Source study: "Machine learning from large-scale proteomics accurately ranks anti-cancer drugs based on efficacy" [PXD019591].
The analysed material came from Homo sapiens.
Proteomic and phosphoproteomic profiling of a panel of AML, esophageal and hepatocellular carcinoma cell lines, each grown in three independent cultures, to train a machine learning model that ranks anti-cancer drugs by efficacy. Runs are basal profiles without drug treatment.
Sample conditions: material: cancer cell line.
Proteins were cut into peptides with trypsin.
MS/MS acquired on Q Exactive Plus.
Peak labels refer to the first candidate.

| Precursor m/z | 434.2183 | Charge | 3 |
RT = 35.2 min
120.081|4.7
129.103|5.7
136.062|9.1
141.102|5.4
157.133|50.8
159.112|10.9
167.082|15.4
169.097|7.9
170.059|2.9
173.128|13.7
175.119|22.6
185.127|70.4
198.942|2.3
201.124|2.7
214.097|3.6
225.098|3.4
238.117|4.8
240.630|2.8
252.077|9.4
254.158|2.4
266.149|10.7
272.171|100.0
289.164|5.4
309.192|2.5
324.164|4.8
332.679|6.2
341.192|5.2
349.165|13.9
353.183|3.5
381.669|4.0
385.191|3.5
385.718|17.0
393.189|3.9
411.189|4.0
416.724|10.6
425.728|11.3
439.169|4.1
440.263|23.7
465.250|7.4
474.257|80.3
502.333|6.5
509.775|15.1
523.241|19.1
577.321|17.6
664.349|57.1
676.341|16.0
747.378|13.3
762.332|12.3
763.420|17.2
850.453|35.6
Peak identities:
175.119: y1
272.171: y2
439.169: y3
762.332: y6
381.669: y6^2
523.241: y9^2
349.165: y9^3
185.127: b2
763.420: b8
341.192: y3-H3PO4
440.263: y4-H3PO4
577.321: y5-H3PO4
289.164: y5-H3PO4^2
664.349: y6-H3PO4
332.679: y6-H3PO4^2
850.453: y8-H3PO4
425.728: y8-H3PO4^2
474.257: y9-H3PO4^2
509.775: y10-H3PO4^2
157.133: a2
141.102: internal-AP-CO
169.097: internal-AP
225.098: internal-SH
324.164: internal-VSH
Candidate peptides:
* LAAPSVSHVS[Phospho]PR (prob. 99%)
Modifications: phosphorylation on S10
Calculated monoisotopic mass: 1299.6337 Da
Precursor error: -0.4 ppm
Backbone bonds with an ion: 7 of 11
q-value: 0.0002
Source protein: ATR-interacting protein (ATRIP, Q8WXE1)
Observed mass: 1299.633 Da